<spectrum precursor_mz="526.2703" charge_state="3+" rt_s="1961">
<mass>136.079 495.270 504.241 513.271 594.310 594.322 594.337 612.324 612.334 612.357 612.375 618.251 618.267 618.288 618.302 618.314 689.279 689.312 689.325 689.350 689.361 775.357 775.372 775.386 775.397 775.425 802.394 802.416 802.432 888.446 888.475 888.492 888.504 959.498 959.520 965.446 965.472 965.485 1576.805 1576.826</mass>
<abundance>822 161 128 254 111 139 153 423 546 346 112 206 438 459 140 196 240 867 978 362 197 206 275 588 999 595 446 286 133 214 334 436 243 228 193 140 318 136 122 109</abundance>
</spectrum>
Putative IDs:
1) VPAGSTVYLANQDNK (0.90)
Modified residues: none | Intensity explained: 37% | Backbone bonds with an ion: 6 of 14 | Observed mass: 1575.789 Da | Order not shown by the fragments: V1-T6, Q12-K15
Fragment ions: 504.241 [y4+], 513.271 [b6+], 594.322 [b7-H2O+], 612.334 [b7+], 618.288 [y5+], 618.302 [y11-NH3++], 689.325 [y6+], 775.397 [b8+], 802.416 [y7+], 888.475 [b9+], 959.520 [b10+], 965.472 [y8+], 1576.805 [precursor+]

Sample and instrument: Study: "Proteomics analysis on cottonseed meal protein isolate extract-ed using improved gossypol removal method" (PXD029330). Source species: Gossypium hirsutum. Experimental condition: material: cottonseed meal protein isolate; treatment: gossypol removal (phosphoric acid in ethanol). Cleavage enzyme: trypsin. Instrument = TripleTOF 6600.